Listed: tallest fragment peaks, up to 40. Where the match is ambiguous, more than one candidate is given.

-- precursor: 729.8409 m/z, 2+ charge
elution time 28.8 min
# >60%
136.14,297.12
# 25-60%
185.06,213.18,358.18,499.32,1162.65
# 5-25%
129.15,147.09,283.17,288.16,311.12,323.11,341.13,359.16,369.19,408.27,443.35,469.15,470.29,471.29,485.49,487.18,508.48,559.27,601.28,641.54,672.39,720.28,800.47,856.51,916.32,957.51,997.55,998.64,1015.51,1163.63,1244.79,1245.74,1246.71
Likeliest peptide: KATEELQQSFYD (confidence 0.90)
Chemical formula: C64H95N15O24
Precursor error: -0.1 ppm
Bond coverage: 5 of 11
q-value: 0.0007
Order not fixed by the main ion series: K1-E5, Q8-S9, Y11-D12
Fragment assignments: 136.14: imm(Y) | 283.17: b3-H2O | 297.12: y2 | 499.32: b9-H2O^2 | 508.48: b9^2 | 559.27: b5 | 672.39: b6 | 800.47: b7 | 997.55: b9-H2O | 998.64: b9-H2O iso1 | 1015.51: b9 | 1162.65: b10 | 1163.63: b10 iso1

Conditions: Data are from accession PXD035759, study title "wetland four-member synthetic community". Conditions of this sample: organism: Ruminiclostridium cellulolyticum + Desulfovibrio vulgaris + Methanospirillum hungatei + Methanosaeta concilii; strain: H10 + Hildenborough + JF-1 + GP6; material: cells (quad-culture cell pellet); medium: modified VM medium with 10 g/L cellulose. Proteins were cut into peptides with trypsin. MS2 spectra: HCD, acquired on LTQ Orbitrap Elite. MS2 resolution: low (0.5 m/z tolerance).